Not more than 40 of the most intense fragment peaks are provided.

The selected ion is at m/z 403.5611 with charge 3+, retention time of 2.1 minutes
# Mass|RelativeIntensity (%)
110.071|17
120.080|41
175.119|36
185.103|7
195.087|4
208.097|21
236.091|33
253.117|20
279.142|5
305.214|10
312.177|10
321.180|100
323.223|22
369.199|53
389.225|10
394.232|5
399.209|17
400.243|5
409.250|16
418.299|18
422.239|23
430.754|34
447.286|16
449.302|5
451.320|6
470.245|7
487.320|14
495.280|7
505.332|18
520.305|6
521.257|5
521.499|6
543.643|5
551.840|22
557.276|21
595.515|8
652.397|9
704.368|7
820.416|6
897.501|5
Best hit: [TMTpro]-ISFSASHR (99%)
Precursor error: -1.6 ppm | Bond coverage: 7 of 7 | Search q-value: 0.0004 | Protein: 6-pyruvoyl tetrahydrobiopterin synthase (PTS, Q03393) | Location: 18-25 | Species: Homo sapiens | Observed mass: 1207.661 Da | Order not fixed by the main ion series: none
Peak labels: imm. F = 120.080, y1 = 175.119, y5 = 557.276, b2 = 505.332, b1 = 418.299, y3 = 399.209, imm. H = 110.071, b2-H2O = 487.320, whole tag = 305.214, y2 = 312.177, b3 = 652.397, y4 = 470.245, b6 = 897.501, y5++ = 279.142

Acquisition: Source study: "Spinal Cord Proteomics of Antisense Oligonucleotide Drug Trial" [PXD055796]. The biological source of the sample is Homo sapiens. Sample conditions: run type: fraction series; material: spinal cord tissue; extract: high-pH reversed-phase peptide fraction; fraction: 05. The protease here was trypsin. Fragmentation: HCD; instrument: Orbitrap Astral.